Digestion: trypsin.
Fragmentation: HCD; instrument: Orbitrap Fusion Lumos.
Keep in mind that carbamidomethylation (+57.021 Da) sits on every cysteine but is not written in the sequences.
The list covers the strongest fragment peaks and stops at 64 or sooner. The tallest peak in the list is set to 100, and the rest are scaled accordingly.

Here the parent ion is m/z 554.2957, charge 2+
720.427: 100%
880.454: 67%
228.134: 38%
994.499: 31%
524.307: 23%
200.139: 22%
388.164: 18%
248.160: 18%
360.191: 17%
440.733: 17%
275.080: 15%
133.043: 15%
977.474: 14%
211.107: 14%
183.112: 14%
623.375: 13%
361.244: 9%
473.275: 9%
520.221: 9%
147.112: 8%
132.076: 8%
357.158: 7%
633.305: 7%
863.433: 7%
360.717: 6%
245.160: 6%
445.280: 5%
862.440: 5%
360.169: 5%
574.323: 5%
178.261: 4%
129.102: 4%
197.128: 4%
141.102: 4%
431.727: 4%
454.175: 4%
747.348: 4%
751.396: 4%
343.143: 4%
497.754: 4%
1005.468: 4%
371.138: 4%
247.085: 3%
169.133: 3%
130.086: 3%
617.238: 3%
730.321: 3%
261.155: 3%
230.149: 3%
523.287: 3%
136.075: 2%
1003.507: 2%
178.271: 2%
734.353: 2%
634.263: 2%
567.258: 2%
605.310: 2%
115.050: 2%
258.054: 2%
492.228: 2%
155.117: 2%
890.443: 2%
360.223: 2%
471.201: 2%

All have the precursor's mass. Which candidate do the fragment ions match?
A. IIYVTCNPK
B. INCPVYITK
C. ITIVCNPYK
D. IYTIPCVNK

Option B: INCPVYITK.

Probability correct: 0.99
Assigned peaks: 129.102 = y1-H2O, 130.086 = y1-NH3, 133.043 = Imm-C(cam), 136.075 = Imm-Y, 147.112 = y1, 169.133 = internal PV-CO, 197.128 = internal PV, 200.139 = a2, 211.107 = b2-NH3, 228.134 = b2, 230.149 = y2-H2O, 247.085 = internal NC-CO, 248.160 = y2, 275.080 = internal NC, 357.158 = internal CPV, 360.169 = a3, 360.191 = internal PVY, 360.717 = y6^2+, 361.244 = y3, 371.138 = b3-NH3, 388.164 = b3, 431.727 = y7-H2O^2+, 440.733 = y7^2+, 471.201 = internal NCPV, 473.275 = internal PVYI, 497.754 = y8^2+, 520.221 = internal CPVY, 524.307 = y4, 567.258 = b5-NH3, 574.323 = internal PVYIT, 623.375 = y5, 720.427 = y6, 730.321 = b6-NH3, 747.348 = b6, 862.440 = y7-H2O, 863.433 = y7-NH3, 880.454 = y7, 977.474 = y8-NH3, 994.499 = y8
Probable co-eluting peptide: NIEEVYVGGK, charge 2, m/z 554.29; its peaks: 261.155 = y3, 360.223 = y4, 523.287 = y5, 751.396 = y7